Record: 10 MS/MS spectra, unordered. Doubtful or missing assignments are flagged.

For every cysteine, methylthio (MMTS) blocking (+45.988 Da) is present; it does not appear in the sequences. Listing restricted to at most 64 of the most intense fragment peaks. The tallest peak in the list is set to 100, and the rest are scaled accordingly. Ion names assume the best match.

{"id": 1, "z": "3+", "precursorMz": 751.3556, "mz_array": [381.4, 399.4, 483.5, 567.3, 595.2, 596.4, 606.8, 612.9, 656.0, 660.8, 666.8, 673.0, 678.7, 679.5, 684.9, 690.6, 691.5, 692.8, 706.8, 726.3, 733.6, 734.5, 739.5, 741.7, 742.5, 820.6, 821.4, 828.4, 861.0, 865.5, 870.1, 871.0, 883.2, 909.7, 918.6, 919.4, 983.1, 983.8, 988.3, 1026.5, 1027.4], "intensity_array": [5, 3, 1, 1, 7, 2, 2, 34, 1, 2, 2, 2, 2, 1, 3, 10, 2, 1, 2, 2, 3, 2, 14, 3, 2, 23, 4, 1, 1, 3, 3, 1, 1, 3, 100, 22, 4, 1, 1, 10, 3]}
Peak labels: y13^2 690.6 | y15^2 +ME 820.6 | y16^2 +V 870.1 | y17^2 +P 918.6 | y17^3 612.9 | y18^2 +E 983.1 | y19^2 +S 1026.5 | y19^3 684.9 | b6-H2O 595.2 | b7-H2O 726.3 | b6-H2O iso1 596.4
Plausible peptides:
1. EASEPVMETEALHGTSGEHLK (confidence 0.90)

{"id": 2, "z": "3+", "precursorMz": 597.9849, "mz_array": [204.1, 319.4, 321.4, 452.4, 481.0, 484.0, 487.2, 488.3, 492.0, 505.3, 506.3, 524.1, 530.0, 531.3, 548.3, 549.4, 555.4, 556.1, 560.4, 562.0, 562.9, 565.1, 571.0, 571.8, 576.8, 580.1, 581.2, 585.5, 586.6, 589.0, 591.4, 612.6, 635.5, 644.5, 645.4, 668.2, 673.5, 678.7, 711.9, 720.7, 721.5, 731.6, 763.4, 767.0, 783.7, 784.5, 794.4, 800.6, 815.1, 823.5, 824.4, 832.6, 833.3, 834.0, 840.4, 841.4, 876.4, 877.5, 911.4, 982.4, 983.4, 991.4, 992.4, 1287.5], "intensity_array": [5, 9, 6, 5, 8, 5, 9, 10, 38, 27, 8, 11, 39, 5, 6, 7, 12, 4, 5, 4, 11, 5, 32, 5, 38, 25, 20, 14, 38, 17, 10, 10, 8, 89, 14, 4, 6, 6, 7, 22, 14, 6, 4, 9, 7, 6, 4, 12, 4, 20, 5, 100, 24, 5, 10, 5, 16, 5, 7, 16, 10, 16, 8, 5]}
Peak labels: y6 673.5 | y12 1287.5 | y12^2 644.5 | y16^2 832.6 | y16^3 555.4 | b5 505.3 | b8 +PPT 800.6 | b11^2 +ATM(+15.99) 560.4 | b14^2 +VNE 731.6 | b15^2 +A 767.0 | y8-H2O^2 452.4 | y12-H2O^2 635.5 | b5-H2O or b10^2 487.2 | b16^2 or y16-H2O^2 823.5 | b5 iso1 506.3
Plausible peptides:
1. KPAAHPPTATM(+15.99)VNEAIK (confidence 0.99)

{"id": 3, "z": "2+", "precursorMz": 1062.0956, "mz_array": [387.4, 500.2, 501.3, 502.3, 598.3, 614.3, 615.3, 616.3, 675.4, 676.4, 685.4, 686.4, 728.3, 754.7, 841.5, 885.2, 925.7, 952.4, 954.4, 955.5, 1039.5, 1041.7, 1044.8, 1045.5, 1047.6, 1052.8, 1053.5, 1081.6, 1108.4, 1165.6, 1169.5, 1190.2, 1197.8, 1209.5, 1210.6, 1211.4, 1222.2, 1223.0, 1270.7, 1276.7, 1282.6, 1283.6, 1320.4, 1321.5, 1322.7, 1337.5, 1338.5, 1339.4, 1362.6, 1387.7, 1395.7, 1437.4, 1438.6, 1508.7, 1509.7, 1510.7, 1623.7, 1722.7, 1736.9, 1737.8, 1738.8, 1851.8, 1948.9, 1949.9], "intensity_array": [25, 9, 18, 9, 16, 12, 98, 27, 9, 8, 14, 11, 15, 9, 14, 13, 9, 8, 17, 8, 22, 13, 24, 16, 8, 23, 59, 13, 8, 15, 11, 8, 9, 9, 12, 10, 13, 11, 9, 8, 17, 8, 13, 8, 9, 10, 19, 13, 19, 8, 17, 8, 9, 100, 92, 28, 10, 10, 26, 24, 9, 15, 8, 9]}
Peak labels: y10 1169.5 | y11 +L 1282.6 | y12 +I 1395.7 | y13 +I 1508.7 | y14 +D 1623.7 | y15 +I 1736.9 | y16 +D 1851.8 | b4 500.2 | b5 +D 615.3 | b6 +I 728.3 | b7 +I 841.5 | b8 +L 954.4 | b15 1722.7 | b17 +LI 1948.9 | b5-NH3 598.3 | y9-NH3 or a9 1039.5 | b5 iso1 616.3 | b8 iso1 955.5 | y11 iso1 1283.6 | y13 iso1 1509.7 | y15 iso1 1737.8 | b17 iso1 1949.9
Plausible peptides:
1. RDDIDIILINQNVAELIR (confidence 0.99)

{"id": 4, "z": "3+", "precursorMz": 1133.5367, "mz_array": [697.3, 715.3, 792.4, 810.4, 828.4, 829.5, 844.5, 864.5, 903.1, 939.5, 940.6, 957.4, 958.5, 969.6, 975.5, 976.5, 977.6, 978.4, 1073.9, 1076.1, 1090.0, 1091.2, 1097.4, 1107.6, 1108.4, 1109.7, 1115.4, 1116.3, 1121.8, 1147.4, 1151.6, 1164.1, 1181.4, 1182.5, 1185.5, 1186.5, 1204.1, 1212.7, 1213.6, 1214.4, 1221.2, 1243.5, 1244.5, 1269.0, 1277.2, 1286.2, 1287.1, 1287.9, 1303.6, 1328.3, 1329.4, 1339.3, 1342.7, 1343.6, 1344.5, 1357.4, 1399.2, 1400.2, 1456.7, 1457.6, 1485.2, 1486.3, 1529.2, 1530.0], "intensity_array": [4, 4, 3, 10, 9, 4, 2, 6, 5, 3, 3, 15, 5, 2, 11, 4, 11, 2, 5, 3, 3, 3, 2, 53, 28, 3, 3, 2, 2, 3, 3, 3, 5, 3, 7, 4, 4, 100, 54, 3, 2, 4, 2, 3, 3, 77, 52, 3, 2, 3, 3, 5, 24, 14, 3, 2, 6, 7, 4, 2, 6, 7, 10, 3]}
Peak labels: y8 792.4 | y11 +PEY 1181.4 | y16^2 903.1 | y17^2 +C 977.6 | y19^2 +PY 1107.6 | y20^2 +I 1164.1 | y21^2 +P 1212.7 | y22^2 +F 1286.2 | y23^2 +L 1342.7 | y24^2 +L 1399.2 | y25^2 +D 1456.7 | y26^2 +G 1485.2 | y27^2 +S 1529.2 | b8 715.3 | b9 +L 828.4 | b10 +F 975.5 | b12 +PI 1185.5 | b8-H2O 697.3 | b9-H2O 810.4 | b10-H2O 957.4 | b9 iso1 829.5 | b10-H2O iso1 958.5 | b10 iso1 976.5 | y11 iso1 1182.5 | b12 iso1 1186.5
Plausible peptides:
1. AGLTSGDLLFPIPYCPELHFPEYASAVADMK (confidence 0.90)

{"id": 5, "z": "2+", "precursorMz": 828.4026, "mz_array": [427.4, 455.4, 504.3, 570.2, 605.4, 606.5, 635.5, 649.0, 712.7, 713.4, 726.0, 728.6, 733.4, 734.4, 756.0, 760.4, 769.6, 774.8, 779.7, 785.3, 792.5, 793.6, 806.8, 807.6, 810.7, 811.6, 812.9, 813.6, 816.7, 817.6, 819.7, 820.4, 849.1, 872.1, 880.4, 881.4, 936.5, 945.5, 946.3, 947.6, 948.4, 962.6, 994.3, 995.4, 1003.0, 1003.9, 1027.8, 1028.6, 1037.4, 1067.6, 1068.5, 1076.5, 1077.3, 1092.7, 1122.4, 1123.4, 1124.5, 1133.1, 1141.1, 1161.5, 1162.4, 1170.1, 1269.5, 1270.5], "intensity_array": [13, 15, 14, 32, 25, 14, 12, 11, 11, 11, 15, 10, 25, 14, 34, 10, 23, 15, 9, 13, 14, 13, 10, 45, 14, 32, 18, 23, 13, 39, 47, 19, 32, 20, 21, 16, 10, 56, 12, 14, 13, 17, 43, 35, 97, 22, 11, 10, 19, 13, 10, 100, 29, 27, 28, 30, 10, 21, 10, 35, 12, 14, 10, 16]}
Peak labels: y4 504.3 | y5 +T 605.4 | y6 +Q 733.4 | y7 +F 880.4 | y8 +N 994.3 | y9 +Q 1122.4 | y10 +F 1269.5 | y10^2 635.5 | prec-H2O^2 819.7 | y6 iso1 734.4
Plausible peptides:
1. VTDAFQNFQTSLER (confidence 0.90)

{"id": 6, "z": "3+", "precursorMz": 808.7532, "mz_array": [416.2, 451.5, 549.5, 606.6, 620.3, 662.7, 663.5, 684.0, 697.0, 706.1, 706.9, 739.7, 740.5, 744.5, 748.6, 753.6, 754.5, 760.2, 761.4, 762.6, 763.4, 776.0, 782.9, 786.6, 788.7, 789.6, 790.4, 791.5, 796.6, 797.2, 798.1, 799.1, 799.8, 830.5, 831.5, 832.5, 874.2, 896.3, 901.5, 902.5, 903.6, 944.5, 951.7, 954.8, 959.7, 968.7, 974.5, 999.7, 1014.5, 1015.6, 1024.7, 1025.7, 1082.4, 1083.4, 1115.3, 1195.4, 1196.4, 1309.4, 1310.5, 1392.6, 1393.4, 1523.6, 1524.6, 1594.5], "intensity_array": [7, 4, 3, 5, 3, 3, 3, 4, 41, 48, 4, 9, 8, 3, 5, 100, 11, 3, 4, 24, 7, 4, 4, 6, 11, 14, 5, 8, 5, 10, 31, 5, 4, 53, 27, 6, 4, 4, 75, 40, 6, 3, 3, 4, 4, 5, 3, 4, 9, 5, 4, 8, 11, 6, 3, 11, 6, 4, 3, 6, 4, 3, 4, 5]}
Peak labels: y5 620.3 | y7 +PI 830.5 | y8 +A 901.5 | y9 +I 1014.5 | b9 1082.4 | b10 +I 1195.4 | b11 +N 1309.4 | b12^2 +T 706.1 | b13 +I 1523.6 | b13^2 762.6 | b14^2 +A 798.1 | b12-H2O 1392.6 | b12-H2O^2 697.0 | b14-H2O^2 788.7 | y7 iso1 831.5 | y8 iso1 902.5 | y9 iso1 1015.6 | b9 iso1 1083.4 | b10 iso1 1196.4 | b11 iso1 1310.5 | b12-H2O iso1 1393.4 | b13 iso1 1524.6
Plausible peptides:
1. (-17.03)-QTDLEDHFLINTIAPIMLTQK (confidence 0.90)

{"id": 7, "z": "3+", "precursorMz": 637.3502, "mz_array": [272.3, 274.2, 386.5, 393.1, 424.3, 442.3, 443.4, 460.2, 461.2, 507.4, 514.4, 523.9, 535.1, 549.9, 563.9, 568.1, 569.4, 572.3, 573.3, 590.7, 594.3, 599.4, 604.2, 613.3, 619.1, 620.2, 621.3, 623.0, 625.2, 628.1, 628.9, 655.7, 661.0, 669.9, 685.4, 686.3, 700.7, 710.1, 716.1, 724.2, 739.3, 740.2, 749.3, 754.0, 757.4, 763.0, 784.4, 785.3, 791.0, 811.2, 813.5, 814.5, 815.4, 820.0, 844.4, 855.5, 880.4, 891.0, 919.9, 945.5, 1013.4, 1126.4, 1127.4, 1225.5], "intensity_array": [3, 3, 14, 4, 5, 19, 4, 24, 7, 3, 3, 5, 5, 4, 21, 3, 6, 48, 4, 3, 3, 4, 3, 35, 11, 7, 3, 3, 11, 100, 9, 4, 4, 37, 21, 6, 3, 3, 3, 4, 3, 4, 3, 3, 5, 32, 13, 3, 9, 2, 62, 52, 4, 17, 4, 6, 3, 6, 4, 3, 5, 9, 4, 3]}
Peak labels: y2 +PR 272.3 | y3 +N 386.5 | y4 +W 572.3 | y5 +L 685.4 | y6 +V 784.4 | y15^2 813.5 | b7 625.2 | b11 1013.4 | b12 +I 1126.4 | b12^2 563.9 | b13 +V 1225.5 | b13^2 613.3 | b14^2 +L 669.9 | b15^2 +W 763.0 | b16^2 +N 820.0 | y4 iso1 573.3 | y5 iso1 686.3 | y6 iso1 785.3 | b12 iso1 1127.4
Plausible peptides:
1. KGVLAVGSDADIVLWNPR (confidence 0.90)

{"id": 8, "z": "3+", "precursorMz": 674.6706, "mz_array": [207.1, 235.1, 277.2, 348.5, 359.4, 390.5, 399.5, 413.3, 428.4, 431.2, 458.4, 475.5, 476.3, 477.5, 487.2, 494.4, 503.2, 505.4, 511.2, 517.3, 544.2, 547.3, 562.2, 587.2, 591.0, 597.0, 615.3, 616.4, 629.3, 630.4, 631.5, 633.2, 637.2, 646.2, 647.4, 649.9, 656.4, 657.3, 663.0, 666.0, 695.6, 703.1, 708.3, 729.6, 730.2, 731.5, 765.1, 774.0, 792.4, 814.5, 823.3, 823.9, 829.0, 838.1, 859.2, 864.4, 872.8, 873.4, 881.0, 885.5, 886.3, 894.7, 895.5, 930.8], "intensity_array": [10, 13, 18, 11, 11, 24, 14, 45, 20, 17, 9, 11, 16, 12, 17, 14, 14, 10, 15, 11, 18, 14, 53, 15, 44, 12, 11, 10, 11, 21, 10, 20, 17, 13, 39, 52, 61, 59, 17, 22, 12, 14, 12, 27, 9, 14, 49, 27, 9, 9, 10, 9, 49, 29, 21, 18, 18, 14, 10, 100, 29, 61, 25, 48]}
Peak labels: y5 505.4 | y6 +Q 633.2 | y12^2 646.2 | y13^2 +L 703.1 | y15^2 +AA 774.0 | y16^2 +Q 838.1 | y17^2 +L 894.7 | b2 +SF 235.1 | b4 +LQ 476.3 | b5 +A 547.3 | b7 +AL 731.5 | b13^2 695.6 | b17^2 930.8 | y6-H2O 615.3 | a2 207.1
Plausible peptides:
1. SFLQAALDSVEDIQKVDSG (confidence 0.99)

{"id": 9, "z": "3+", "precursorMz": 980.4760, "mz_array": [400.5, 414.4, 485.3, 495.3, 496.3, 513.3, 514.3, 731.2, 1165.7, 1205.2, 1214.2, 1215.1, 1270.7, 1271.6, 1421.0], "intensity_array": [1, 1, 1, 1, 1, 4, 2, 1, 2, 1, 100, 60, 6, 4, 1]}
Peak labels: y21^2 1214.2 | y22^2 +I 1270.7 | b5 513.3 | b5 iso1 514.3
Plausible peptides:
1. VGDQIPCAELYEDTPANKINIAEYVK (confidence 0.60)

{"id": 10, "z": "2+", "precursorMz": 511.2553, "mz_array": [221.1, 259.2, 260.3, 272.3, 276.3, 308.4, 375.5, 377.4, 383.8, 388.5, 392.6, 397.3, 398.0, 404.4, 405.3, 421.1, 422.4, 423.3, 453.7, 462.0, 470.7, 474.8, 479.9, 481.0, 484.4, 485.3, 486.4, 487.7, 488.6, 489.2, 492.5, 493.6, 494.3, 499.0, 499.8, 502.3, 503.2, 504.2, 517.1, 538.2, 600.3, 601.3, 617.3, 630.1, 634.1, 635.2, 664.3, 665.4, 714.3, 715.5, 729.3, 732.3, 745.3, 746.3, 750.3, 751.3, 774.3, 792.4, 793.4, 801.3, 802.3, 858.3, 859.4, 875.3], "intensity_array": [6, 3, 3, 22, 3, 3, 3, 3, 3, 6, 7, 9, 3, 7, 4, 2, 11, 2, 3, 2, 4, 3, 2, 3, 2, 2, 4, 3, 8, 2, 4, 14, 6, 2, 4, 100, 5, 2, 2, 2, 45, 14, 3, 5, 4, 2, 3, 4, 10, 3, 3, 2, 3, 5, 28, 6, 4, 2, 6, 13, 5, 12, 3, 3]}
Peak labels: y5 600.3 | y6 +N 714.3 | y7 +S 801.3 | b2 +YG 221.1 | b4 +SN 422.4 | b6 +PD 634.1 | b8 +QL 875.3 | b7-NH3 745.3 | y8 or b8-NH3 858.3 | prec-H2O^2 502.3 | b4 iso1 423.3 | y5 iso1 601.3 | b6 iso1 635.2 | y6 iso1 715.5 | y7 iso1 802.3
Plausible peptides:
1. YGSNPDQLK (confidence 0.90)

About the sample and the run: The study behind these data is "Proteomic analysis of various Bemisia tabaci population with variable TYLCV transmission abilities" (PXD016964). Sample source (organism): Bemisia tabaci. Sample details: material: whole adult insects; medium: cotton seedlings. Digestion enzyme: trypsin. MS used: LTQ Orbitrap Velos. Fragment m/z values are accurate only to about 0.5.